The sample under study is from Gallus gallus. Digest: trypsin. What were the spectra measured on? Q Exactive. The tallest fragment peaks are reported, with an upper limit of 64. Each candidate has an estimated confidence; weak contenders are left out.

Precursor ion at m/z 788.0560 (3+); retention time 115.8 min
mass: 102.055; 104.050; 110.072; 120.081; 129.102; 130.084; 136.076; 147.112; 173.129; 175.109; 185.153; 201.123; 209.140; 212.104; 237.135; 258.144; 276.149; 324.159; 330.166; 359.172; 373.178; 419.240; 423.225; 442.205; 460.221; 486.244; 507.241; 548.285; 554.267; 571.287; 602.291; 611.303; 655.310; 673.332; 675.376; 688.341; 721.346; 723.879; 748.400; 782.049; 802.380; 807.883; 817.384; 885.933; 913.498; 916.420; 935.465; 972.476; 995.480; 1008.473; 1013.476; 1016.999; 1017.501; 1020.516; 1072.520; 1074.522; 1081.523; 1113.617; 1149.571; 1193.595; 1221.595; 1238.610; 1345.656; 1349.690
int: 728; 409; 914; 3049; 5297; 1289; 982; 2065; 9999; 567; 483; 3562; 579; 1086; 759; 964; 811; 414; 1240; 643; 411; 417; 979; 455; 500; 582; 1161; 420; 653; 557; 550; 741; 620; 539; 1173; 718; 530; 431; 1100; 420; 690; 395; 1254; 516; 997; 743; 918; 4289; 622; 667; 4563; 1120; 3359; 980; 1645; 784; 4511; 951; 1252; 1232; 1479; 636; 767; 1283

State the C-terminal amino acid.
K = lysine.

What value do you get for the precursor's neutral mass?
Result 2361.146 Da; calc: (m/z − 1.00728) × 3.

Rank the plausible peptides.
* SLEYVRPGN[Deamidated]GFKPNFTMFEK - 0.95

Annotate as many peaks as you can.
* 102.055 = immonium E
* 120.081 = immonium F
* 129.102 = y1-H2O
* 130.084 = y1-NH3
* 136.076 = immonium Y
* 147.112 = y1
* 173.129 = a2
* 201.123 = b2
* 212.104 = internal PN
* 258.144 = y2-H2O
* 330.166 = b3
* 359.172 = internal PNF
* 419.240 = internal YVR
* 423.225 = y3
* 460.221 = internal PNFT
* 507.241 = y8 2+
* 548.285 = internal EYVR
* 554.267 = y4
* 571.287 = y9 2+
* 602.291 = b11-H2O 2+
* 611.303 = b11 2+
* 655.310 = y5
* 673.332 = y11 2+
* 721.346 = y18 3+
* 723.879 = b13 2+
* 748.400 = b6
* 782.049 = precursor-H2O 3+
* 802.380 = y6
* 807.883 = y14 2+
* 885.933 = y15 2+
* 916.420 = y7
* 935.465 = y16 2+
* 995.480 = y8-H2O
* 1008.473 = y17-NH3 2+
* 1013.476 = y8
* 1016.999 = y17 2+
* 1017.501 = b9
* 1072.520 = y18-H2O 2+
* 1074.522 = b10
* 1081.523 = y18 2+
* 1193.595 = a11
* 1221.595 = b11
* 1345.656 = y11
* 1349.690 = b12